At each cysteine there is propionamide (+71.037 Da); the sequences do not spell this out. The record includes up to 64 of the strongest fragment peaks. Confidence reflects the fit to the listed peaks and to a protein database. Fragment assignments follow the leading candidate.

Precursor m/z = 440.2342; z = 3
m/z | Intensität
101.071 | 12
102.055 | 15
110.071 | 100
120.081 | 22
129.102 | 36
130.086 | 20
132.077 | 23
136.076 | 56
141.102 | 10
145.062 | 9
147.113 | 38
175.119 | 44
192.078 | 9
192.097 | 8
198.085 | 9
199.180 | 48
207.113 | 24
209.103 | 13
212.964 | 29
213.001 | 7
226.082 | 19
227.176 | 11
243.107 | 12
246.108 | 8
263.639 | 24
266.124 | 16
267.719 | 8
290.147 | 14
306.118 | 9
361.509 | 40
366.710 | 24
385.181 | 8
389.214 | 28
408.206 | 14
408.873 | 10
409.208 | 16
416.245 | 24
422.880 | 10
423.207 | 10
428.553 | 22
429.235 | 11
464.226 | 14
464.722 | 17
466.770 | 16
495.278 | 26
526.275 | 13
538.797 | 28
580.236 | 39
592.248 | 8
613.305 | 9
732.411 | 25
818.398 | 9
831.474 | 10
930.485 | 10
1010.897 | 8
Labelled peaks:
mz,ion
147.113,y1
732.411,y6
366.710,y6^2
831.474,y7
416.245,y7^2
466.770,y8^2
495.278,y9^2
538.797,y10^2
243.107,b2
129.102,y1-H2O
130.086,y1-NH3
226.082,b2-NH3
246.108,internal SGT
101.071,imm Q
120.081,imm F
Match: NQSGTVFRPGQK [99%]
Chemical formula: C56H91N19O18 | Calculated monoisotopic mass: 1317.6789 Da | Precursor error: +1.4 ppm | Cleavages seen: 6 of 11 | From protein: Peroxisomal ATPase PEX1 (PEX1, E1BPU3) | Taxon: Bos taurus | Neutral mass: 1317.681 Da | Residues the ladder does not order: N1-Q2, F7-Q11

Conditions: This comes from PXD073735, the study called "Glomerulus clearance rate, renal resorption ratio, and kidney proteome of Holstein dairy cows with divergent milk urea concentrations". The biological source of the sample is Bos taurus. Sample conditions: strain: German Holstein; material: kidney cortex and medulla; medium: total mixed ration, 15% crude protein. Digestion protease: trypsin. Acquired on Q Exactive HF.